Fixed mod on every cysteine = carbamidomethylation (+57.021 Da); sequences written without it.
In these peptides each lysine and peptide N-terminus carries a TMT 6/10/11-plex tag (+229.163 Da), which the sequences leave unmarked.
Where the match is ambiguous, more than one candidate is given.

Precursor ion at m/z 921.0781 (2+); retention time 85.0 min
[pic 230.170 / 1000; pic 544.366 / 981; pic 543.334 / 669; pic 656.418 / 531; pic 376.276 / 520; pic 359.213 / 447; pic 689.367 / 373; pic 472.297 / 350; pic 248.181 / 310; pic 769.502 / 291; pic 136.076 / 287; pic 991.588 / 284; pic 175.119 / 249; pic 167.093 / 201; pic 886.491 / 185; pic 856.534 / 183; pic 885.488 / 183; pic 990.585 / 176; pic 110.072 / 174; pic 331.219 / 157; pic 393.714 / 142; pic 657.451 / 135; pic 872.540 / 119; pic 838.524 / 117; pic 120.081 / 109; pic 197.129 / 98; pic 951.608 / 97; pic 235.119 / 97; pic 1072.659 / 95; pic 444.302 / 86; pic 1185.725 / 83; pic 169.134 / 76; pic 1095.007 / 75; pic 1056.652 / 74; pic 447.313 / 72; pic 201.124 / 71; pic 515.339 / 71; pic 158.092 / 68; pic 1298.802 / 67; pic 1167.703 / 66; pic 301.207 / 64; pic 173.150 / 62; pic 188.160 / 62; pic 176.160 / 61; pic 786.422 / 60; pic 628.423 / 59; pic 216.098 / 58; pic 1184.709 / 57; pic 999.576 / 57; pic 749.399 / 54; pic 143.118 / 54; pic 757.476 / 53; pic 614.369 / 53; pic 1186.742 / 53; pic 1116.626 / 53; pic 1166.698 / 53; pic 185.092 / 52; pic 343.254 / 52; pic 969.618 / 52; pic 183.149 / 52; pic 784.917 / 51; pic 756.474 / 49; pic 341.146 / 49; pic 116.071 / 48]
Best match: ELALLSLSQLPAK [almost certain]
PTMs: only the fixed ones; Monoisotopic mass: 1840.1439 Da; Precursor mass error: -1.2 ppm; Bond coverage: 12 of 12; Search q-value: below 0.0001; Protein match: Transcription antitermination protein NusB (nusB, Q8GIR7); Residues: 9-21; Species: Synechococcus elongatus; Order taken from the database: none
Assignments: y1 at 376.276; y2 at 447.313; y3 at 544.366; y4 at 657.451; y6 at 872.540; y8 at 1072.659; b1 at 359.213; b2 at 472.297; b3 at 543.334; b4 at 656.418; b5 at 769.502; b6 at 856.534; b7 at 969.618; b8 at 1056.652; b9 at 1184.709; b6-H2O at 838.524; b7-H2O at 951.608; b9-H2O at 1166.698; a1 at 331.219; a2 at 444.302; a3 at 515.339; a4 at 628.423; LS internal at 201.124; SQ internal at 216.098; intact tag at 230.170; b9-H2O 13C at 1167.703
Apparently also in the isolation window: AATTDPVIVVADGITDPHNLGAIIR [z=3] - y1 at 175.119; b5 at 689.367; y7 at 756.474; b6 at 786.422; b7 at 885.488; y9 at 990.585

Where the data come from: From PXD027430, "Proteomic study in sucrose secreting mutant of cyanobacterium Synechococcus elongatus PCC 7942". Organism: Synechococcus elongatus PCC 7942 = FACHB-805. Recorded for this sample: strain: PCC 7942. The digestion used trypsin. Source instrument: Q Exactive HF.